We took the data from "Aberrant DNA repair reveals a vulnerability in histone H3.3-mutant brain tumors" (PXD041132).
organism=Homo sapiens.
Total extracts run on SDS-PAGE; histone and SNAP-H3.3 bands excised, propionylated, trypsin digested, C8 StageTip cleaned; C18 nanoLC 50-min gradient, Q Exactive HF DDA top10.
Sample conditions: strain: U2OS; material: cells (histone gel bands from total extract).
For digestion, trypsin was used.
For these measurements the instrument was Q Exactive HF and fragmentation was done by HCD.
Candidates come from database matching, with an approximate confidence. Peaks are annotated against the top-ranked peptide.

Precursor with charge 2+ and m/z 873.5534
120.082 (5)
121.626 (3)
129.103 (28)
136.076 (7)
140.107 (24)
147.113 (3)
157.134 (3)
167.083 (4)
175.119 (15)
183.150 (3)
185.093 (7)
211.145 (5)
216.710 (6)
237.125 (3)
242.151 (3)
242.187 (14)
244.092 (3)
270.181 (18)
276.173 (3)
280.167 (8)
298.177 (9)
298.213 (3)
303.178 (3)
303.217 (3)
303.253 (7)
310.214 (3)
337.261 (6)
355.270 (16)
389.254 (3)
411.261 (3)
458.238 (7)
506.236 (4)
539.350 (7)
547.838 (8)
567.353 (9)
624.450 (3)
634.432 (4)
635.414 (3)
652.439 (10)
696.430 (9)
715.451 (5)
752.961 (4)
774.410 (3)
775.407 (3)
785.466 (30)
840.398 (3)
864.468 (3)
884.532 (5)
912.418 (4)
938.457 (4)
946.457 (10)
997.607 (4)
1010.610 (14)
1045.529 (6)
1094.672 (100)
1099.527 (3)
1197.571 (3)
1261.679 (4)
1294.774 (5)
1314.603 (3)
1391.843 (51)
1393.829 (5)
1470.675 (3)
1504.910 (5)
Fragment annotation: 175.12 is y1, 303.22 is y2, 785.47 is y7, 884.53 is y8, 997.61 is y9, 1094.67 is y10, 547.84 is y10^2+, 1294.77 is y12, 1391.84 is y13, 696.43 is y13^2+, 1504.91 is y14, 752.96 is y14^2+, 242.19 is b2, 355.27 is b3, 539.35 is b5, 652.44 is b6, 337.26 is b3-H2O, 634.43 is b6-H2O, 635.41 is b6-NH3, 167.08 is internal PS-H2O, 183.15 is internal LP-CO, 185.09 is internal PS, 211.15 is internal LP, 280.17 is internal LPS-H2O, 298.18 is internal LPS, 310.21 is internal PLV, 411.26 is internal LPSI
Sequence: LKLPSIPLVPVSAQKR, probability 99%
PTMs: none
Monoisotopic mass: 1745.0927 Da
Error: -0.3 ppm
Share of listed intensity explained: 61%
Cleavages seen: 10 of 15
Protein: Mitochondrial import receptor subunit TOM34 (TOMM34, Q15785)
Taxon: Homo sapiens
Residues the ladder does not order: L1-K2, P10-Q14